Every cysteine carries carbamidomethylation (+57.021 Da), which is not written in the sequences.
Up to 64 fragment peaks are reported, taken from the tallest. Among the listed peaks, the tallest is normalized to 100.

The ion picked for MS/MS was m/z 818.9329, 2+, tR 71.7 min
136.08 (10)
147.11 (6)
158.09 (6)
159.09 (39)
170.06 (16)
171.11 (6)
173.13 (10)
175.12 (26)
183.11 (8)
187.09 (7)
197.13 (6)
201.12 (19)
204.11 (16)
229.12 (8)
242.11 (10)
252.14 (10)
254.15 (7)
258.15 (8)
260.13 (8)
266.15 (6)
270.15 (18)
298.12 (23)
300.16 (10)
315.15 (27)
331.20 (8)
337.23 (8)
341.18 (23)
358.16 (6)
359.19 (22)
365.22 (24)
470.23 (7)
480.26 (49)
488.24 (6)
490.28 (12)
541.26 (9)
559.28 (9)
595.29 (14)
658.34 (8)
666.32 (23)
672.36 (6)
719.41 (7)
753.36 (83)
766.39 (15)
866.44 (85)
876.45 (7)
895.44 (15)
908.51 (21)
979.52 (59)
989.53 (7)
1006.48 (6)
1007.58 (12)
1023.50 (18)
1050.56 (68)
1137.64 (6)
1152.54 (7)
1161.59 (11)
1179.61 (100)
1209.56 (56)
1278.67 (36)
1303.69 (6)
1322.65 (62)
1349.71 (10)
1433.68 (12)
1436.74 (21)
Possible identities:
1. VTSAVEALLSADSAFR, 0.99
Calculated monoisotopic mass: 1635.8468 Da; Error: +2.7 ppm; Matched intensity: 59%; Bonds covered: 12 of 15; Taxon: Zalophus californianus; Measured neutral mass: 1635.851 Da; Order taken from the database: V1-T2, S13-F15
Matched peaks: y1-NH3 = 158.09, int. AV = 171.11, a2 = 173.13, y1 = 175.12, b2-H2O = 183.11, b2 = 201.12, int. VE = 229.12, int. TSA-H2O = 242.11, int. SAV = 258.15, int. TSA = 260.13, b3-H2O = 270.15, int. AVE = 300.16, a4 = 331.20, b4-H2O = 341.18, b4 = 359.19, y4 = 480.26, y5 = 595.29, b7 = 658.34, y6 = 666.32, y7 = 753.36, y8 = 866.44, y9 = 979.52, y10 = 1050.56, y11-H2O = 1161.59, y11 = 1179.61, y12 = 1278.67, y13 = 1349.71, y14 = 1436.74
Likely also present: WQIGEQEFEALMR (2+, m/z 818.90): b2 = 315.15, y4 = 490.28, y6 = 766.39, y7 = 895.44, y8 = 1023.50, y9 = 1152.54, y10 = 1209.56, y11 = 1322.65

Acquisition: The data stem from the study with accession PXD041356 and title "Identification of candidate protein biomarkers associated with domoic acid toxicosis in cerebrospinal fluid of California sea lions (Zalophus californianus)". Organism of origin: Zalophus californianus. Digestion enzyme: trypsin. The mass spectrometer used for acquisition was Orbitrap Fusion Lumos.